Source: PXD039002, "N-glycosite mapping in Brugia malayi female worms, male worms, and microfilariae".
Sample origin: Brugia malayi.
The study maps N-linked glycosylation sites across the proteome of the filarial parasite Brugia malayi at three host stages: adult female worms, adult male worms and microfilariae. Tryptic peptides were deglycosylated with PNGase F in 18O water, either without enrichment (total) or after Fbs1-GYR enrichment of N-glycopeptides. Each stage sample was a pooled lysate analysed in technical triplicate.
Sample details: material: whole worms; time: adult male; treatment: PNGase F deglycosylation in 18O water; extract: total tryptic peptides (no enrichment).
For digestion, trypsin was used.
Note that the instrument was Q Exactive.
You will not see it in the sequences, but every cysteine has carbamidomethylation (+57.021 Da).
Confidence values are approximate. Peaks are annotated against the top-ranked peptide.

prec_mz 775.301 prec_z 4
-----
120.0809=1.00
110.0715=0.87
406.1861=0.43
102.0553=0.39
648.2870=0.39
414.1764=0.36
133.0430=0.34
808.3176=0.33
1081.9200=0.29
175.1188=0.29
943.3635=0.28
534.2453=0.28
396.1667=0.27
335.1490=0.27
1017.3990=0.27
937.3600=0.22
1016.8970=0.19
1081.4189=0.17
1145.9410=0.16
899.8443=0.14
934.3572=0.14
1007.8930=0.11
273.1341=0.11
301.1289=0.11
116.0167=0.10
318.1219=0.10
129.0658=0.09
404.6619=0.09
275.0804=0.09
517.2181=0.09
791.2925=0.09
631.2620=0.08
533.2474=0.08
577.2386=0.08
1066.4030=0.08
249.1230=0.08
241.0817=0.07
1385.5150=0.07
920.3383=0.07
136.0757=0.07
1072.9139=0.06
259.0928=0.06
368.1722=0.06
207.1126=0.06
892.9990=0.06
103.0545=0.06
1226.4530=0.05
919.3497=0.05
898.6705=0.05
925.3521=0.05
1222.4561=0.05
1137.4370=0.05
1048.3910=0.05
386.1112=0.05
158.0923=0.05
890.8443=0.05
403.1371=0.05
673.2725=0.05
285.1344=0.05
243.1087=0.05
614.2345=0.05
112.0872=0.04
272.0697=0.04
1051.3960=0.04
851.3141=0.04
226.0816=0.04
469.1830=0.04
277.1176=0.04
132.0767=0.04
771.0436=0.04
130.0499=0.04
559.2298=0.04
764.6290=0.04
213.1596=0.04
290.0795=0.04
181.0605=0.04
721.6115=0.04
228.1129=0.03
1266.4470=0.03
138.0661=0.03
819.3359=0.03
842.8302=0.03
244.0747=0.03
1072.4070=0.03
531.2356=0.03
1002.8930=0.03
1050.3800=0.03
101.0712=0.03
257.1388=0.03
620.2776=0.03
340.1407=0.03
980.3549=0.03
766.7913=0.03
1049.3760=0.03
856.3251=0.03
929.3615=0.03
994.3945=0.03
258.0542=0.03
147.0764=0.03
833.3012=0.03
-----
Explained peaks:
y_1 175.1188
y_2 335.1490
y_3 406.1861
y_4 534.2453
y_5 648.2870
y_6 808.3176
y_6++ 404.6619
y_7 937.3600
y_7++ 469.1830
y_8 1066.4030
b_2 277.1176
b_3 414.1764
b_4 577.2386
b_7 851.3141
b_8 980.3549
b_11 1266.4470
b_15++ 899.8443
b_16++ 943.3635
b_17++ 1016.8970
b_18++ 1081.4189
b_19++ 1145.9410
y_1-NH3 158.0923
y_2-NH3 318.1219
y_4-NH3 517.2181
y_5-NH3 631.2620
y_6-NH3 791.2925
y_7-H2O 919.3497
y_7-NH3 920.3383
y_8-H2O 1048.3910
y_8-NH3 1049.3760
b_3-H2O 396.1667
b_4-H2O 559.2298
b_6-H2O 673.2725
b_7-H2O 833.3012
b_15-H2O++ 890.8443
b_16-H2O++ 934.3572
b_17-H2O++ 1007.8930
b_18-H2O++ 1072.4070
b_18-NH3++ 1072.9139
a_1 102.0553
a_2 249.1230
prec-NH3++++ 771.0436
int EE-H2O 241.0817
int NQ 243.1087
int FH-CO 257.1388
int EE 259.0928
int CE-H2O 272.0697
int HY-CO 273.1341
int CN 275.0804
int FH 285.1344
int CE 290.0795
int HY 301.1289
int CNQ 403.1371
int DNRF 533.2474
imm(Q) 101.0712
imm(H) 110.0715
imm(R-NH3) 112.0872
imm(F) 120.0809
imm(C(cam)) 133.0430
imm(Y) 136.0757
b_17++ M+1 1017.3990
y_8-NH3 M+1 1050.3800
b_18++ M+1 1081.9200
Proposed peptide: EFHYGGCEGNDNRFDSFEECNQACR (confidence 99%)
Mods: only the fixed ones; Molecular formula: C126H176N40O47S3; Intensity explained: 85%; Backbone bonds with an ion: 16 of 24; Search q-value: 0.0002; Species: Brugia malayi; Residues whose order the peaks leave open: E1-F2, G5-C7, G9-D11, N12-D15